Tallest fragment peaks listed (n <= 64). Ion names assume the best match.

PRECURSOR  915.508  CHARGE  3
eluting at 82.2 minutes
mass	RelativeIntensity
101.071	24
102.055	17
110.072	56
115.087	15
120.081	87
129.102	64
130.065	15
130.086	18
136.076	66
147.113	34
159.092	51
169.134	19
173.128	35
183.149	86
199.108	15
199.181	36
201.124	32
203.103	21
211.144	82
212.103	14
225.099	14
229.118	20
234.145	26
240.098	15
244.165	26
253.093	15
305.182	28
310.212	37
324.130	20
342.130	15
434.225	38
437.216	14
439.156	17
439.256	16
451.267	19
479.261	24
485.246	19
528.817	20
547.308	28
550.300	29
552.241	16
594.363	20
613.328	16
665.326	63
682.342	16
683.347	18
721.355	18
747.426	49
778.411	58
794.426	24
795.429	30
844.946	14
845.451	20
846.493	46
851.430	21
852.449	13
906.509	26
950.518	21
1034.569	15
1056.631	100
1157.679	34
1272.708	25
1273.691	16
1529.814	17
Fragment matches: 147.113 y(1), 234.145 y(2), 305.182 y(3), 434.225 y(4), 547.308 y(5), 747.426 y(7), 846.493 y(8), 1056.631 y(10), 528.817 y(10)²⁺, 1157.679 y(11), 1272.708 y(12), 1529.814 y(14), 479.261 b(4), 550.300 b(5), 665.326 b(6), 778.411 b(7), 906.509 b(8), 794.426 b(14)²⁺, 844.946 b(15)²⁺, 129.102 y(1)-H2O, 130.086 y(1)-NH3, 199.181 a(2), 451.267 a(4), 173.128 internal SL-CO, 183.149 internal PL-CO, 199.108 internal TP, 201.124 internal SL, 211.144 internal PL, 225.099 internal DH-CO, 229.118 internal LD, 253.093 internal DH, 310.212 internal PLV, 324.130 internal DHA, 437.216 internal LDHA, 439.156 internal DHAD, 439.256 internal PLVE, 682.342 internal PLVEQD, 101.071 imm(Q), 102.055 imm(E), 110.072 imm(H), 845.451 b(15)²⁺ iso1
Top hit: ILDHADLKPLVEQDTPIVSLIEASK (high, 99%)
Formula: C123H206N30O40; Calculated monoisotopic mass: 2743.5008 Da; Matched intensity: 71%; Bonds covered: 16 of 24; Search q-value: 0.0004; Neutral mass: 2743.502 Da; Order taken from the database: I1-H4, P9-V11, E12-Q13, P16-I17, S19-L20

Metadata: Derived from Drosophila melanogaster. Digestion was done with trypsin. These are HCD spectra acquired on Q Exactive.